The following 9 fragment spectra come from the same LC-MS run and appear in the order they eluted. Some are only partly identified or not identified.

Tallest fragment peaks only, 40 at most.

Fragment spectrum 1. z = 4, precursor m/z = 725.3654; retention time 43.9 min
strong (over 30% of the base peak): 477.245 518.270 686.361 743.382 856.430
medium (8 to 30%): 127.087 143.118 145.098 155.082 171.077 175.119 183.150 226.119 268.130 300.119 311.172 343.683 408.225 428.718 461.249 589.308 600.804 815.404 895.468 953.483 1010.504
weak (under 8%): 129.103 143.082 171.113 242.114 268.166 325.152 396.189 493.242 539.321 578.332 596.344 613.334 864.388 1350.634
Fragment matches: y1 +R = 175.119, y5 = 461.249, y6 +G = 518.270, y7 +A = 589.308, y8 +P = 686.361, y8(2+) = 343.683, y9 +G = 743.382, y10 +P[Oxidation] = 856.430, y10(2+) = 428.718, y11 +P = 953.483, y11(2+) = 477.245, y12 +G = 1010.504, b2 +GL = 171.113, b6 = 539.321, b7 +G = 596.344, b4-H2O = 311.172, b5-H2O = 408.225, b7-H2O = 578.332, a2 = 143.118, internal-GP-CO = 127.087, internal-P[Oxidation]G-CO = 143.082, internal-GP = 155.082, internal-P[Oxidation]G = 171.077, internal-GPA = 226.119, internal-GP[Oxidation]A = 242.114, internal-GPP[Oxidation] = 268.130, internal-GPI = 268.166, internal-GPP[Oxidation]G = 325.152, internal-P[Oxidation]GPAG = 396.189, internal-PP[Oxidation]GPAG = 493.242
Peptide: GLTGPIGPP[Oxidation]GP[Oxidation]AGANGEKGEVGPP[Oxidation]GPAGSAGAR
Certainty: 0.15
Other possibilities: GLTGPIGP[Oxidation]P[Oxidation]GPAGANGEKGEVGPP[Oxidation]GPAGSAGAR, probability 0.15

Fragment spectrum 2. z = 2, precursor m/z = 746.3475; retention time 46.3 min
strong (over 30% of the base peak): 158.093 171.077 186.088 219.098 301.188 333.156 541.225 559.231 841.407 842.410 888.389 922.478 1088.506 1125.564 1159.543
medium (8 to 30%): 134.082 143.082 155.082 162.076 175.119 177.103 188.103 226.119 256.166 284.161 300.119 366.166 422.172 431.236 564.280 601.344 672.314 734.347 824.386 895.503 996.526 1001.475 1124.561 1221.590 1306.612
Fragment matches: y3 +C[Carbamidomethyl]DK = 422.172, y4 +H = 559.231, y5 +L = 672.314, y7 +SE = 888.389, y8 +L = 1001.475, y9 +S = 1088.506, y10 +A = 1159.543, y11 +F = 1306.612, b2 +[Carbamidomethyl]-GA = 186.088, b3 +F = 333.156, y4-H2O = 541.225, a2 = 158.093
Peptide: [Carbamidomethyl]-GAFASLSELHC[Carbamidomethyl]DK
Certainty: 0.60
Other possibilities: nothing close

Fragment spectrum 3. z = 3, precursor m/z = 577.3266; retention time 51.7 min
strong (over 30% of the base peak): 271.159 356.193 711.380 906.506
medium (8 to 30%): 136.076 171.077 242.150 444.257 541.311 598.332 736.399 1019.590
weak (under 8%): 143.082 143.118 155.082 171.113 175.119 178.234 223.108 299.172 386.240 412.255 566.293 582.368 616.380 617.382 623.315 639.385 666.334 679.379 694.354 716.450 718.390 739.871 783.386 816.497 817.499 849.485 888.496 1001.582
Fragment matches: y1 +R = 175.119, y4 +P[Oxidation]GV = 444.257, y5 +P = 541.311, y5(2+) = 271.159, y6 +G = 598.332, y7 +P[Oxidation] = 711.380, y7(2+) = 356.193, b2 +GL = 171.113, b6 = 582.368, b7 +G = 639.385, b9 +PP[Oxidation] = 849.485, b10 +G = 906.506, b11 +I = 1019.590, y7-NH3 = 694.354, y12-NH3(2+) = 566.293, b10-H2O = 888.496, b11-H2O = 1001.582, a2 = 143.118, internal-GP[Oxidation]-CO = 143.082, internal-GP = 155.082, internal-GP[Oxidation] = 171.077, internal-P[Oxidation]K = 242.150, internal-GP[Oxidation]K = 299.172, internal-LGP[Oxidation]K = 412.255
Peptide: GLLGP[Oxidation]KGPP[Oxidation]GIP[Oxidation]GPP[Oxidation]GVR
Certainty: 0.65
Other possibilities: nothing close

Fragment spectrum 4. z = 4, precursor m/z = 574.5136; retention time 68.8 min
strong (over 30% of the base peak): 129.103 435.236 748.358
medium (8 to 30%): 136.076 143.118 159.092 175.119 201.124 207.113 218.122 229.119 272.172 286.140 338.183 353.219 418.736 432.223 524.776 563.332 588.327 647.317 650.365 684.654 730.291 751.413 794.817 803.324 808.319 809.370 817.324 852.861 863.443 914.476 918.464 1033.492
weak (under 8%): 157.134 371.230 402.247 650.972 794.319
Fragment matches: y1 +R = 175.119, y2 +Y = 338.183, y3 +P = 435.236, y3(2+) = 218.122, y4 +K = 563.332, y7(2+) +SSV = 418.736, y9(2+) +PD = 524.776, y16(3+) = 650.972, y17(3+) +T = 684.654, immonium Y = 136.076
Peptide: GGETSEMYLIQPDSSVKPYR with a calcium ion in place of two protons (+37.947 Da); the site is not settled
Certainty: 0.40
Other possibilities: nothing close

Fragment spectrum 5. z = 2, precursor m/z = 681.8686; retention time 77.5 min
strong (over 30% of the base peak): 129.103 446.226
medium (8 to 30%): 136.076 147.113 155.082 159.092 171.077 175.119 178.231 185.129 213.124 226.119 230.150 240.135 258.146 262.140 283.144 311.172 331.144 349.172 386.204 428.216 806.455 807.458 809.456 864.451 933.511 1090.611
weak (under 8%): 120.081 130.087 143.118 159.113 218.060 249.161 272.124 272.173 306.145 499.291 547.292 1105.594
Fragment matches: y1 +K = 147.113, y2 +D = 262.140, y3 +S = 349.172, y4 +P = 446.226, y8 = 864.451, y11 +AGI = 1105.594, b2 +[Carbamidomethyl]-VT = 258.146, b4 +AG = 386.204, b5 +I = 499.291, y1-NH3 = 130.087, y4-H2O = 428.216, b2-H2O = 240.135, b3-H2O = 311.172, a1 = 129.103, a2 = 230.150, internal-AI = 185.129, internal-SFA = 306.145, immonium F = 120.081
Peptide: [Carbamidomethyl]-VTAGISFAIPSDK
Certainty: 0.70
Other possibilities: nothing close

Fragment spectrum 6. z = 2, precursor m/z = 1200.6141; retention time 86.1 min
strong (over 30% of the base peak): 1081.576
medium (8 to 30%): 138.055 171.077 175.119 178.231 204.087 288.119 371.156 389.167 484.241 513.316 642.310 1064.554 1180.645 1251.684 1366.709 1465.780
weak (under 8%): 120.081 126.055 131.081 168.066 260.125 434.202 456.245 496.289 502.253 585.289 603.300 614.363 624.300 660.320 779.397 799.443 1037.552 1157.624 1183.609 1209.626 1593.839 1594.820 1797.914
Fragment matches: y1 +R = 175.119, y4 +PIQ = 513.316, y5 +T = 614.363, y7 +GQ = 799.443, y10 +PAN = 1081.576, y11 +V = 1180.645, y12 +A = 1251.684, y13 +D = 1366.709, y14 +V = 1465.780, y15 +Q = 1593.839, y17 +GF = 1797.914, b2 +[Carbamidomethyl]-TE = 288.119, b3 +T = 389.167, b4 +I = 502.253, b5 +T = 603.300, b6 +G = 660.320, y4-NH3 = 496.289, y10-NH3 = 1064.554, b3-H2O = 371.156, b4-H2O = 484.241, b5-H2O = 585.289, b6-H2O = 642.310, a1 = 131.081, a2 = 260.125, internal-TGFQ = 434.202, immonium F = 120.081
Peptide: [Carbamidomethyl]-TETITGFQVDAVPANGQTPIQR
Certainty: 0.60
Other possibilities: TE[Carbamidomethyl]TITGFQVDAVPANGQTPIQR, probability 0.10

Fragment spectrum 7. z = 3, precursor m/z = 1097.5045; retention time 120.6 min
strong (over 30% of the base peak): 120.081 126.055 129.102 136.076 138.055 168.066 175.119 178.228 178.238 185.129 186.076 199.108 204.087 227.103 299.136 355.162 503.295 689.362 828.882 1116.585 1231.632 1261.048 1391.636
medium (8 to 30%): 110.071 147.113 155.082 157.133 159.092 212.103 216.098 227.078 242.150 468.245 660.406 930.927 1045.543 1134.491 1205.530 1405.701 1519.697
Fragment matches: y1 +R = 175.119, y4 +QTV = 503.295, y6 +AD = 689.362, y9 +GWL = 1045.543, y10 +A = 1116.585, y12 +C[Carbamidomethyl]D = 1391.636, y13 +Q = 1519.697, y14(2+) +H = 828.882, y16(2+) +GF = 930.927, y19(2+) +YED = 1134.491, y21(2+) +AA = 1205.530, b2 +IA = 185.129, y22-NH3(2+) = 1261.048, a2 = 157.133, internal-TP = 199.108, internal-PE = 227.103, internal-QL = 242.150, internal-PEQ = 355.162, internal-PEQL = 468.245, immonium H = 110.071, immonium F = 120.081, immonium Y = 136.076, immonium W = 159.092
Peptide: IATPEQLQAAYEDGFHQC[Carbamidomethyl]DAGWLADQTVR
Certainty: 0.90
Other possibilities: nothing close

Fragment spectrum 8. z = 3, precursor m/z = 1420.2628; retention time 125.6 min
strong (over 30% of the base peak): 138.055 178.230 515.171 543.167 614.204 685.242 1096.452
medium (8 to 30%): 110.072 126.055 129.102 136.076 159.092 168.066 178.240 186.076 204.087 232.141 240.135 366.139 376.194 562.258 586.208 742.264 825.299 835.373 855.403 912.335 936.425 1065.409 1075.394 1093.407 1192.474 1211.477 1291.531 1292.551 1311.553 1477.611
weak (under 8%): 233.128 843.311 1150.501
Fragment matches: y2 +GR = 232.141, y4 +GS = 376.194, y6 +GE = 562.258, y8 +C[Carbamidomethyl]L = 835.373, y9 +T = 936.425, y10 +C[Carbamidomethyl] = 1096.452, y11 +D = 1211.477, immonium H = 110.072, immonium Y = 136.076, immonium W = 159.092
Peptide: C[Carbamidomethyl]FDHAAGTSYVVGETWEKPYQ[Deamidated]GWM[Oxidation]MVDC[Carbamidomethyl]TC[Carbamidomethyl]LGEGSGR
Certainty: 0.40
Other possibilities: C[Carbamidomethyl]FDHAAGTSYVVGETWEKPYQGWMM[Oxidation]VDC[Carbamidomethyl]TC[Carbamidomethyl]LGEGSGR at M+1, probability 0.10; C[Carbamidomethyl]FDHAAGTSYVVGETWEKPYQGWM[Oxidation]MVDC[Carbamidomethyl]TC[Carbamidomethyl]LGEGSGR at M+1, probability 0.05

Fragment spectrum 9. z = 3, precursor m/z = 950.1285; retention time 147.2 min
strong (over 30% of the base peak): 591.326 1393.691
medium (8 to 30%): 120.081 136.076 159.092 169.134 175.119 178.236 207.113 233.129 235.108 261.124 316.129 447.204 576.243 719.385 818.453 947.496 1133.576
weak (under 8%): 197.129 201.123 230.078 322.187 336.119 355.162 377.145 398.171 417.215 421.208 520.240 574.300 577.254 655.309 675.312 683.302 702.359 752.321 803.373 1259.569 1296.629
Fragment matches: y1 +R = 175.119, y2 +F = 322.187, y5 +PAT = 591.326, y6 +Q = 719.385, y7 +V = 818.453, y8 +E = 947.496, y9 +W = 1133.576, y10 +Y = 1296.629, y11 +P = 1393.691, b2 +AY = 235.108, b3 +Y = 398.171, b6 +N[Deamidated]GI = 683.302, b11 = 1259.569, y5-NH3 = 574.300, y6-NH3 = 702.359, b7-H2O = 752.321, a2 = 207.113, a6 = 655.309, internal-PV-CO = 169.134, internal-PV = 197.129, internal-IS = 201.123, internal-N[Deamidated]N = 230.078, internal-PY-CO = 233.129, internal-PY = 261.124, internal-WE = 316.129, internal-YN[Deamidated]G = 336.119, internal-FN[Deamidated]N = 377.145, internal-PATF = 417.215, internal-PYW = 447.204, internal-PYWE = 576.243, internal-PYWEV = 675.312, internal-PYWEVQ = 803.373, immonium F = 120.081, immonium Y = 136.076, immonium W = 159.092
Peptide: AYYN[Deamidated]GISLFN[Deamidated]NPVPYWEVQPATFR
Certainty: 0.50
Other possibilities: AYYN[Deamidated]GISLFNN[Deamidated]PVPYWEVQPATFR, probability 0.45

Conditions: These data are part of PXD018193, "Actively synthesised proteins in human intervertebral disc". Sampled organism(s): Homo sapiens. Recorded for this sample: material: nucleus pulposus; treatment: ex vivo explant culture with heavy arginine and lysine in hypoxia (1% oxygen); time: 7 days; medium: arginine- and lysine-free alpha-MEM with 10% dialysed FBS, Arg6 and Lys4. Peptides were generated by digestion with trypsin. Acquisition: HCD on Orbitrap Fusion Lumos.